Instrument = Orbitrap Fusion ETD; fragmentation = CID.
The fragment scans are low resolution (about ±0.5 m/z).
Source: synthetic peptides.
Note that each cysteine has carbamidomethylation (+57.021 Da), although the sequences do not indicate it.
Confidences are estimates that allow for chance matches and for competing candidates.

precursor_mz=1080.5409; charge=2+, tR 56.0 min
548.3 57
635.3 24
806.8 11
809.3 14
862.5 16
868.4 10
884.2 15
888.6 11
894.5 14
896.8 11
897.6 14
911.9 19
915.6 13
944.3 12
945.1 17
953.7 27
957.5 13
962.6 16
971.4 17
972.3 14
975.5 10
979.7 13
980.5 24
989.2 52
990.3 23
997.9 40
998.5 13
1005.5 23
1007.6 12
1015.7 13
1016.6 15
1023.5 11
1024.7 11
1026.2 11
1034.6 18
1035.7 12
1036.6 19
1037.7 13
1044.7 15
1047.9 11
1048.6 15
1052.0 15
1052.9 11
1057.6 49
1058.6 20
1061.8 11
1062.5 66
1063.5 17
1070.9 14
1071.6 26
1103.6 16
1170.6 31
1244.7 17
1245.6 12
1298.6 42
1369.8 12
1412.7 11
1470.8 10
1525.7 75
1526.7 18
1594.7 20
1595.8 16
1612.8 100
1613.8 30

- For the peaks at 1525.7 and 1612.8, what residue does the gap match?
  Observed 87.1, residue mass 87.0, matched to serine (S).

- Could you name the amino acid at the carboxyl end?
  Phenylalanine, written F.

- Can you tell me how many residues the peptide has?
  Its length is 20 residues.

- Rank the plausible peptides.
  ANYSHAADNILQNLSPLTAF (confidence 99%)

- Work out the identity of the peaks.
  b15	1612.8
b14	1525.7
y5	548.3
b10	1057.6
b12	1298.6
b19++	997.9
b11	1170.6
b15 M+1	1613.8
prec-H2O++	1071.6
y6	635.3
b10 M+1	1058.6
b15-H2O	1594.7
b14 M+1	1526.7
b15-H2O M+1	1595.8
y10	1103.6
y8	862.5
b9	944.3
b13	1412.7